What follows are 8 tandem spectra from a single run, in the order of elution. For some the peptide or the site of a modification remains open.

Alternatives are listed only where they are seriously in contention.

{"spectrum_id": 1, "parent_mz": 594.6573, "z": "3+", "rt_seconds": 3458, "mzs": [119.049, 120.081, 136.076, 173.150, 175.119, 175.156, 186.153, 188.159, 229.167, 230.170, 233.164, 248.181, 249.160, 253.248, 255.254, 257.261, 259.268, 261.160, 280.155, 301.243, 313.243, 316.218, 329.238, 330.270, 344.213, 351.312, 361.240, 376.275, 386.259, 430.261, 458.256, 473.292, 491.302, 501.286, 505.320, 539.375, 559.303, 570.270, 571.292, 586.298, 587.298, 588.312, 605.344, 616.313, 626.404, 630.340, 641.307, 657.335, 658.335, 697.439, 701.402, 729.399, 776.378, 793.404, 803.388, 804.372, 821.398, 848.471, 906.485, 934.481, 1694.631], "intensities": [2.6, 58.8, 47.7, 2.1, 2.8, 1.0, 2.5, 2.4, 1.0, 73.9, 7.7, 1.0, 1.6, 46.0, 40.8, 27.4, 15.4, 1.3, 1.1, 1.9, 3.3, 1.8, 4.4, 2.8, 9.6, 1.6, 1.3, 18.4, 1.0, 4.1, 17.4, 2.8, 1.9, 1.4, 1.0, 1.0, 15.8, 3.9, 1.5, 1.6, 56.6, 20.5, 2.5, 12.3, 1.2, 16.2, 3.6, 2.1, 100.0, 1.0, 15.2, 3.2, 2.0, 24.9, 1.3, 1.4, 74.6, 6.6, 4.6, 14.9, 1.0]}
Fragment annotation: y1 +K[+229.1629] = 376.28, y2 +D = 491.30, y4 +IN[-17.0265] = 701.40, y5 +F = 848.47, b1 +[+229.1629]-N = 344.21, b2 +N = 458.26, b3 +E = 587.30, b4 +A = 658.34, b5 +Y = 821.40, b6 +L = 934.48, y2-H2O = 473.29, y3-NH3 = 571.29, b3-NH3 = 570.27, b4-NH3 = 641.31, b5-H2O = 803.39, b5-NH3 = 804.37, a1 = 316.22, a2 = 430.26, a3 = 559.30, a4 = 630.34, a5 = 793.40, a6 = 906.49, int. LF-CO = 233.16, int. LF = 261.16, imm F = 120.08, imm Y = 136.08, tag ion = 230.17
Assignment: [+229.1629]-NNEAYLFIN[-17.0265]DK[+229.1629]
Conf.: likely
Also possible: none close

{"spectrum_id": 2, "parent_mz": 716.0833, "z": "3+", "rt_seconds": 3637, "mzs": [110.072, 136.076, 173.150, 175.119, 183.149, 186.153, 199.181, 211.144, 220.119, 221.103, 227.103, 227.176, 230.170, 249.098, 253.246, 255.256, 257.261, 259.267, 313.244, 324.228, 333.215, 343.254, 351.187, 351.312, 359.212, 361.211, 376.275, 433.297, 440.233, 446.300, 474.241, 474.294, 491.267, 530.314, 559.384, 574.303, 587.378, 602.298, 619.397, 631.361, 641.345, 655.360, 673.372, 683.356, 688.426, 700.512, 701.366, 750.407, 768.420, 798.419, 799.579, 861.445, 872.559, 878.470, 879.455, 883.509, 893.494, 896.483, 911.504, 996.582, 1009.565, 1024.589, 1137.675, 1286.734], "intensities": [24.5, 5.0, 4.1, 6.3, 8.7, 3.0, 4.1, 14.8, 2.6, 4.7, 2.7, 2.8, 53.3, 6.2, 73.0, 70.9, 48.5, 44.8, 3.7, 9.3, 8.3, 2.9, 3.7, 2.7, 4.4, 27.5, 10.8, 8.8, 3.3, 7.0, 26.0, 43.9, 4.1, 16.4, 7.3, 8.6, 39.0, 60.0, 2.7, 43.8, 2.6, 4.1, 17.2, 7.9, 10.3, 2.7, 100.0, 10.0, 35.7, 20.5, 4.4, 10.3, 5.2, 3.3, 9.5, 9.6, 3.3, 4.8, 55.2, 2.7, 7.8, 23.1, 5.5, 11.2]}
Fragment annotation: y1 +K[+229.1629] = 376.28, y2 +G = 433.30, y3 +D[-18.0106] = 530.31, y4 +T = 631.36, y5 +H = 768.42, y6 +Q = 896.48, y7 +I = 1009.57, b1 +[+229.1629]-E = 359.21, b2 +D = 474.24, b3 +Q = 602.30, b4 +V = 701.37, b5 +P = 798.42, b6 +L = 911.50, b7 +I = 1024.59, b8 +I = 1137.68, y5-H2O = 750.41, y6-H2O = 878.47, y6-NH3 = 879.46, y6-NH3^2+ = 440.23, b4-H2O = 683.36, b6-H2O = 893.49, a3 = 574.30, a4 = 673.37, a6 = 883.51, int. PL-CO = 183.15, int. LI-CO = 199.18, int. PL = 211.14, int. LI = 227.18, int. PLI = 324.23, imm H = 110.07, tag ion = 230.17
Assignment: [+229.1629]-EDQVPLIIIQHTD[-18.0106]GK[+229.1629]
Conf.: very likely
Also possible: none close
Modifications: a TMT 6/10/11-plex tag on the N-terminus, dehydration on D13 and a TMT 6/10/11-plex tag on K15
Molecular formula: C91[13C]8H162N22[15N]2O28
Error: +3.8 ppm
Matched intensity: 56%
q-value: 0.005

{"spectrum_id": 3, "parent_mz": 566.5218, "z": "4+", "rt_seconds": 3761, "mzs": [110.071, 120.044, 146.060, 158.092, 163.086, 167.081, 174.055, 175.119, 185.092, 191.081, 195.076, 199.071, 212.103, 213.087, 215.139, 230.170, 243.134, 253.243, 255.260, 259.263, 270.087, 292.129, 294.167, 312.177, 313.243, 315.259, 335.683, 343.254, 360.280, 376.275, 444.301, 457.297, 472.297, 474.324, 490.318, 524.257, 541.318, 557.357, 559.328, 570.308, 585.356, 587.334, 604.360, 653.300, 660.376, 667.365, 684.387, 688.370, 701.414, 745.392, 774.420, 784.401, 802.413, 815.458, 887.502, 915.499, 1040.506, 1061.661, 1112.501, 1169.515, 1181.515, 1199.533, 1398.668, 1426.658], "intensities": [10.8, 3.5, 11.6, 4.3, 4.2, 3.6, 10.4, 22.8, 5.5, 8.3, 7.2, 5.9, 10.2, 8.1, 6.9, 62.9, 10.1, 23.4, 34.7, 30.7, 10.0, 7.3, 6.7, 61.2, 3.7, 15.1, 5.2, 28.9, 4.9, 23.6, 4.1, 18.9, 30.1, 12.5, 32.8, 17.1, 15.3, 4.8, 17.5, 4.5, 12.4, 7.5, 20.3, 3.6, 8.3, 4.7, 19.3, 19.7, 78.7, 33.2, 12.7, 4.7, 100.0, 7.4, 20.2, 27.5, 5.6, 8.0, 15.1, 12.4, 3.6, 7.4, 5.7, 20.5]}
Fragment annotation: y1 +R = 175.12, y2 +H = 312.18, y4 +PD = 524.26, y5 +E = 653.30, b1 +[+229.1629]-L = 343.25, b2 +N = 457.30, b3 +Q = 585.36, b7 = 1112.50, b8 +S = 1199.53, b10 +IN = 1426.66, y1-NH3 = 158.09, y2-H2O = 294.17, b8-H2O = 1181.52, a1 = 315.26, a3 = 557.36, a10 = 1398.67, imm H = 110.07, tag ion = 230.17
Assignment: [+229.1629]-LNQC[+45.9877]QLDSINALEPDHR and a sodium ion in place of a proton (+21.982 Da), position not fixed by the fragments
Conf.: toss-up
Also possible: none close

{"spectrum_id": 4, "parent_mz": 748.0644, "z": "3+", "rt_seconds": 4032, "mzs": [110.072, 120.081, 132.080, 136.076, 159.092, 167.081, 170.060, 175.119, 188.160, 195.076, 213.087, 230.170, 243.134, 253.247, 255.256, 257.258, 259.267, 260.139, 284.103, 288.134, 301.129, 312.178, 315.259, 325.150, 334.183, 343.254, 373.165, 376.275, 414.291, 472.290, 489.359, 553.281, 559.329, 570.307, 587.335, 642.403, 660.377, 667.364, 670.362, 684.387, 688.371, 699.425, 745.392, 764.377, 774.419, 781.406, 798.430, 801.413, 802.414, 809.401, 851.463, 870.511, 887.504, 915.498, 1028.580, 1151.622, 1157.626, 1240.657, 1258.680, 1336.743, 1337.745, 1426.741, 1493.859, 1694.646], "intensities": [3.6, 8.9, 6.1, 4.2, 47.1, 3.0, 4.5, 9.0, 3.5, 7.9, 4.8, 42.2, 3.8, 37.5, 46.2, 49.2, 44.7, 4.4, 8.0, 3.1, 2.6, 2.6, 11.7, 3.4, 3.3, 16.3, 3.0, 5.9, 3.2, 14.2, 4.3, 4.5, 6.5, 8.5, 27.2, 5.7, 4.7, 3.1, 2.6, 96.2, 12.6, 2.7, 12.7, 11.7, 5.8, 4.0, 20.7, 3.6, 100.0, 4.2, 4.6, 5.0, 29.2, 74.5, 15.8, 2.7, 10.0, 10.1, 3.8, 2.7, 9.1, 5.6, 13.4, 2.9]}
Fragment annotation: y1 +K[+229.1629] = 376.28, y3 +N[-17.0265]N = 587.34, y4 +P = 684.39, y5 +N = 798.43, b1 +[+229.1629]-I = 343.25, b3 +ES = 559.33, b4 +E = 688.37, b5 +G = 745.39, b6 +G = 802.41, b7 +L = 915.50, b8 +I = 1028.58, b9 +E = 1157.63, b10 +T = 1258.68, y3-NH3 = 570.31, y4-NH3 = 667.36, y4-NH3^2+ = 334.18, y5-NH3 = 781.41, b4-H2O = 670.36, b10-H2O = 1240.66, b11-H2O = 1426.74, a1 = 315.26, a4 = 660.38, a6 = 774.42, a7 = 887.50, int. PN[-17.0265]-CO = 167.08, int. PN[-17.0265] = 195.08, int. IE = 243.13, int. TW-CO = 260.14, int. TW = 288.13, int. WN = 301.13, imm W = 159.09, tag ion = 230.17
Assignment: [+229.1629]-IESEGGLIETWNPN[-17.0265]NK[+229.1629]
Conf.: long shot
Also possible: [+229.1629]-IESEGGLIETWNPNN[-17.0265]K[+229.1629] (long shot)

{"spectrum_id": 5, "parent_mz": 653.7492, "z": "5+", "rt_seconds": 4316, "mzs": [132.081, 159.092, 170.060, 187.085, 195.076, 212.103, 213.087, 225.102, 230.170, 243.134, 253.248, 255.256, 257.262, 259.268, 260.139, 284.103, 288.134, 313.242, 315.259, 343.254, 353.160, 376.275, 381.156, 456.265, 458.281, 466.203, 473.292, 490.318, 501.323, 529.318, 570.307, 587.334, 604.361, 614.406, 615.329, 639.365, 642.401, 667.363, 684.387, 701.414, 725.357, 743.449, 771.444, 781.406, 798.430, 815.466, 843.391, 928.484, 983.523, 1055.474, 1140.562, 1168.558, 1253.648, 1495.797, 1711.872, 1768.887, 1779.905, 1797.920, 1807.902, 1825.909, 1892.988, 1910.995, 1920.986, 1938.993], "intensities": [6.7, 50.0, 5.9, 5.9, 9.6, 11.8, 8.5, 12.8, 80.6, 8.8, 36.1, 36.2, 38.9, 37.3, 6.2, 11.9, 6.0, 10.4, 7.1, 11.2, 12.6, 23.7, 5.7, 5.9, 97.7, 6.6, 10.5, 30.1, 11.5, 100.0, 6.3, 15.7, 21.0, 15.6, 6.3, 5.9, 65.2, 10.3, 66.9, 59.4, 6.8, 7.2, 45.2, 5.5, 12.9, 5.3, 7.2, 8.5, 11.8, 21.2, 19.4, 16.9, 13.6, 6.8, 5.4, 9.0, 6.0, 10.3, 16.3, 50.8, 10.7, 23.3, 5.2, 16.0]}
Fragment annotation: y1 +K[+229.1629] = 376.28, y2 +N = 490.32, y3 +N = 604.36, y4 +P = 701.41, b1 +[+229.1629]-L = 343.25, b15 = 1807.90, b16 +L = 1920.99, y2-NH3 = 473.29, y3-NH3 = 587.33, y4-NH3 = 684.39, y5-NH3 = 798.43, a1 = 315.26, a15 = 1779.91, a16 = 1892.99, int. PDNRIE = 725.36, imm W = 159.09, tag ion = 230.17
Assignment: [+229.1629]-LN[-17.0265]ALEPDNRIESEGGLIETWNPNNK[+229.1629]
Conf.: long shot
Also possible: [+229.1629]-LNALEPDN[-17.0265]RIESEGGLIETWNPNNK[+229.1629] (long shot); [+229.1629]-LNALEPDNRIESEGGLIETWN[-17.0265]PNNK[+229.1629] (long shot)

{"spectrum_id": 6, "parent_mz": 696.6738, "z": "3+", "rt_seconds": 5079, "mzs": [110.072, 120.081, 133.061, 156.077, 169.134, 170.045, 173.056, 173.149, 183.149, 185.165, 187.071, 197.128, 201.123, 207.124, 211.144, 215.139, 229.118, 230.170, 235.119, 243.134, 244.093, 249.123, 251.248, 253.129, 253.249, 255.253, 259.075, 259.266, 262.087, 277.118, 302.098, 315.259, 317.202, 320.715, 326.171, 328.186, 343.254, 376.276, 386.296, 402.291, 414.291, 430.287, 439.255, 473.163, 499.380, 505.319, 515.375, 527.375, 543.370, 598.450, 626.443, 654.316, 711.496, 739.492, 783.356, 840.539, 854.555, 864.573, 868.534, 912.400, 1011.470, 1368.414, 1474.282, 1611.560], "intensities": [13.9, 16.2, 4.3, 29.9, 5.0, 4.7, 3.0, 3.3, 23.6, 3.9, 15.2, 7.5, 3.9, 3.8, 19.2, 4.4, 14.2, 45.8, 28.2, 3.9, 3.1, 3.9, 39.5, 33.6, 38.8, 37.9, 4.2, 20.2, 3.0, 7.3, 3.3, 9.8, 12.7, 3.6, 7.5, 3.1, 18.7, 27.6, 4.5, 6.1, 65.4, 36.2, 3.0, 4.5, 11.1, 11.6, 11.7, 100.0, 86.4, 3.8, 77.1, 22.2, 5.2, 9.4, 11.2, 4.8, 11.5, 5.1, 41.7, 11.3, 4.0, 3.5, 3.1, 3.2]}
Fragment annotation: y1 +H = 156.08, y2 +P = 253.13, y4 +AC[+45.9877] = 473.16, b1 +[+229.1629]-I = 343.25, b2 +A = 414.29, b3 +L = 527.38, b4 +V = 626.44, b6 +ID = 854.56, y2-H2O = 235.12, a1 = 315.26, a2 = 386.30, a3 = 499.38, a4 = 598.45, int. GEG = 244.09, int. DGE = 302.10, int. VID = 328.19, imm H = 110.07, tag ion = 230.17
Assignment: [+229.1629]-IALVIDGEGELEM[+15.9949]AC[+45.9877]PH
Conf.: likely
Also possible: none close

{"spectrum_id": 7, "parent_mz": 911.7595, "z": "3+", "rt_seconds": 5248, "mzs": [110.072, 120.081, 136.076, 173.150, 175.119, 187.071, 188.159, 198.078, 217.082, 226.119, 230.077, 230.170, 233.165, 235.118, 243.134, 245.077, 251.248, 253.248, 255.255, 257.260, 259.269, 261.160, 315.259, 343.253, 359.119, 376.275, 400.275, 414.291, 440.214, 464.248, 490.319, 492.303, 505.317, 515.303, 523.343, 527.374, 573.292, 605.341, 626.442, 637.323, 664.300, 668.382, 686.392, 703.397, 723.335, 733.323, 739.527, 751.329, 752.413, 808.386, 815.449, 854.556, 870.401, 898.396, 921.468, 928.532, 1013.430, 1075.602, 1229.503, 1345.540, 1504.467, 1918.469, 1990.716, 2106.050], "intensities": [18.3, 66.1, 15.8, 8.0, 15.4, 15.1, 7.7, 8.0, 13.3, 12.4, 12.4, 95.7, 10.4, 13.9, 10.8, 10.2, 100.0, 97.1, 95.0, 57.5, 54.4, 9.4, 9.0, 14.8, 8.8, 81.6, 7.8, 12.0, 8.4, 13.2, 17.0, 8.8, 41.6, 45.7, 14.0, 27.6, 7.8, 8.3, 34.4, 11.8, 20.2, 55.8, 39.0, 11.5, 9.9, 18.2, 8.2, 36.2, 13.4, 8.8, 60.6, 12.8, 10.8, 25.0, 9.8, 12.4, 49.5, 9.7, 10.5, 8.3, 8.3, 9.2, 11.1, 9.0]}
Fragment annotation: y1 +K[+229.1629] = 376.28, y2 +E = 505.32, y3 +Y = 668.38, y4 +F = 815.45, y5 +I = 928.53, y6 +F = 1075.60, b2 +[+229.1629]-GI = 400.28, b3 +D = 515.30, b4 +C[+45.9877] = 664.30, b5 +S = 751.33, b6 +F = 898.40, b7 +D = 1013.43, b9 +TD = 1229.50, b5-H2O = 733.32, a5 = 723.34, a6 = 870.40, int. NDE = 359.12, imm F = 120.08, imm Y = 136.08, tag ion = 230.17
Assignment: [+229.1629]-GIDC[+45.9877]SFDTDNDEAFIFYEK[+229.1629]
Conf.: very likely
Also possible: none close

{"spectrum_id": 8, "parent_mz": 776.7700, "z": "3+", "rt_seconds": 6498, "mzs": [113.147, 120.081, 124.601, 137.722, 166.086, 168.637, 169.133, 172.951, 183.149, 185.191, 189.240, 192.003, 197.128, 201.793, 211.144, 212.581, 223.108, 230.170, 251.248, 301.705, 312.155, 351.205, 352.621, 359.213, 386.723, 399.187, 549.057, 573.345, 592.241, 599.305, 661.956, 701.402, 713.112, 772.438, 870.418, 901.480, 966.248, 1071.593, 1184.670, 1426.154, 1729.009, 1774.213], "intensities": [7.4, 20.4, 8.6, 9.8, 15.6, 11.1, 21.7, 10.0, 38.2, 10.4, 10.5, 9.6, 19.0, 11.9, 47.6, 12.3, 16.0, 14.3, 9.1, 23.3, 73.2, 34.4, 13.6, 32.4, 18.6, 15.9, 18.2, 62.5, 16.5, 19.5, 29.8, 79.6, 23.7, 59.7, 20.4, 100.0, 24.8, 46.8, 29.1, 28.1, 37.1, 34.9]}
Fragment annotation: y1 +F = 166.09, y2 +G = 223.11, b1 +[+229.1629]-E = 359.21, b3 +TL = 573.35, b4 +Q = 701.40, b5 +A = 772.44, b6 +E = 901.48, b8 +IG = 1071.59, b9 +L = 1184.67, int. PV-CO = 169.13, int. LP-CO = 183.15, int. PV = 197.13, int. LP = 211.14, int. PVD = 312.16, int. PVDS = 399.19, int. PVDSSI = 599.31, imm F = 120.08, tag ion = 230.17
Assignment: [+229.1629]-ETLQAEIGLPVDSSIPLIGF
Conf.: very likely
Also possible: none close
Modifications: a TMT 6/10/11-plex tag on the N-terminus
Molecular formula: C104[13C]4H175N22[15N]O33
Error: +2.3 ppm
Matched intensity: 62%
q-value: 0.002

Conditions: The material is from Lathyrus oleraceus subsp. oleraceus. Yellow pea seeds were treated with radio frequency processing and the protein isolate was analysed by TMT-labelled global proteomics. Runs are fractions of two TMT plexes; the mixed conditions are labelled within each run. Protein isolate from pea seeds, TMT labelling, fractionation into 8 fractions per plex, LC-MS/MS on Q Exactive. Sample details: material: seed protein isolate. The proteins underwent trypsin digestion. Mass spectrometer used: Q Exactive.